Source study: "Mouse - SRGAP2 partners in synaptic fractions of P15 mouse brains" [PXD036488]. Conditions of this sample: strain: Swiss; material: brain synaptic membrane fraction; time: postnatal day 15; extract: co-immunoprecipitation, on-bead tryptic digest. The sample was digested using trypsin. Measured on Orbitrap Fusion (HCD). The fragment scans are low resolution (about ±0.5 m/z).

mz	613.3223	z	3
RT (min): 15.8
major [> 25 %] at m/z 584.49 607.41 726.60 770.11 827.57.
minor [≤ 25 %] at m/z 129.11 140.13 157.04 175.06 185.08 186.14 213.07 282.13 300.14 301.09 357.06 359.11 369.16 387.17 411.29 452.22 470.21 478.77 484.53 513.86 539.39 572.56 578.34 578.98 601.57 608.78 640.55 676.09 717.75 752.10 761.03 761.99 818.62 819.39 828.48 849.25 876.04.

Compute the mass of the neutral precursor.
1836.945 Da, obtained as 3 × (m/z − 1.00728).

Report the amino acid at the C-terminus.
Arginine, symbol R.

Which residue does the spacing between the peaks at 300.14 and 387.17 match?
The gap is 87.03, which matches serine (S), residue mass 87.03.

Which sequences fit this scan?
SPDSTANVRIEEKHVR
Posterior probability: 0.99

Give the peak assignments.
175.06 y1 | 411.29 y3 | 539.39 y4 | 640.55 y10++ | 676.09 y11++ | 726.60 y12++ | 770.11 y13++ | 513.86 y13+++ | 827.57 y14++ | 876.04 y15++ | 584.49 y15+++ | 185.08 b2 | 300.14 b3 | 387.17 b4 | 761.03 y13-H2O++ | 818.62 y14-H2O++ | 282.13 b3-H2O | 157.04 a2 or y1-H2O | 607.41 precursor-H2O+++

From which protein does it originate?
SLIT-ROBO Rho GTPase-activating protein 2 (Srgap2, Q91Z67), residues 206 to 221.

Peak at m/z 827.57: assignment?
The peak at m/z 827.57 is the ion y14++, which here means the last 14 residues (DSTANVRIEEKHVR), charge 2+.

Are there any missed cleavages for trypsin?
Number missed: 2, directly after R9 and K13.

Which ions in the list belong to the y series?
y1, y3, y4, y10, y11, y12, y13, y14 and y15.